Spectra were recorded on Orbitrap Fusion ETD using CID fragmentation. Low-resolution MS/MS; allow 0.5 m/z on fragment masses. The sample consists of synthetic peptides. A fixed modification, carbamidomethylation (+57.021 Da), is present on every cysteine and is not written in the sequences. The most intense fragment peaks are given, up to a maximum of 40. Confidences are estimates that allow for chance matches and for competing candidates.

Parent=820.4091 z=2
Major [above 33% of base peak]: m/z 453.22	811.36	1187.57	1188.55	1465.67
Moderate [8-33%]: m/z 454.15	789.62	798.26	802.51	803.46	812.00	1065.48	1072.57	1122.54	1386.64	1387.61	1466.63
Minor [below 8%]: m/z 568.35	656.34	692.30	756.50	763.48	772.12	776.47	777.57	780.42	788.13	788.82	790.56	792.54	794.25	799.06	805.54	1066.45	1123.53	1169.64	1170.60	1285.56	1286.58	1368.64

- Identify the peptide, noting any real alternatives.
  PRTYGPSSLLDYDR
Conf.: high

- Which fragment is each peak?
  1187.57  b11
453.22  y3
1188.55  b11 13C
1465.67  b13
811.36  precursor-H2O^2+
1466.63  b13 13C
1386.64  y12
1122.54  y10
454.15  y3 13C
1072.57  b10
1387.61  y12 13C
1065.48  y9
1285.56  y11
772.12  y13^2+
794.25  y6
776.47  y6-H2O
1170.60  b11-NH3
568.35  y4
1169.64  b11-H2O
1123.53  y10 13C
1286.58  y11 13C
1368.64  y12-H2O
1066.45  y9 13C

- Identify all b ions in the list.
  b10, b11 and b13.

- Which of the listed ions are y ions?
  y3, y4, y6, y9, y10, y11, y12 and y13.